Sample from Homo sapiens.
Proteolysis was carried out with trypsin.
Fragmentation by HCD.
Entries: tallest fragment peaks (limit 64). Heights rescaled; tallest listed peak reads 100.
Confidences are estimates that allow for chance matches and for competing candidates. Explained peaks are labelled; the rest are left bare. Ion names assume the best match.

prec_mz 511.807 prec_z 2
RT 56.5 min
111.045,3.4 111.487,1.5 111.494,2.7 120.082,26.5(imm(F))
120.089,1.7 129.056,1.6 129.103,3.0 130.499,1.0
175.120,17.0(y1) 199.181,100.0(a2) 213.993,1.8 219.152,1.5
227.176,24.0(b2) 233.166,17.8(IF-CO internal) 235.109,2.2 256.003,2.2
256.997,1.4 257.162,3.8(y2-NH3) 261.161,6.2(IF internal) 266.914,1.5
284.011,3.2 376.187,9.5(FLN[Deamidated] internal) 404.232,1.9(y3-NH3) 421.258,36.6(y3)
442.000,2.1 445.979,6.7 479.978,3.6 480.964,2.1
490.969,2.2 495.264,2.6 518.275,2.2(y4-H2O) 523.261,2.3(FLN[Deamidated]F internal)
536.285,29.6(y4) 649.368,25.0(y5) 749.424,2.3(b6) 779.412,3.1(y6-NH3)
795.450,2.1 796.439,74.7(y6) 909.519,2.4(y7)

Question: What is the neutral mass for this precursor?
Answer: The expression (m/z − 1.00728) × 2 evaluates to 1021.599 Da.

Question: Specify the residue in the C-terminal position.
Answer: R (arginine).

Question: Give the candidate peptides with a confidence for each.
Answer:
- LIFLN[Deamidated]FVR: near certain

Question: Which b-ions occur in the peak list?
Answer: b2 and b6.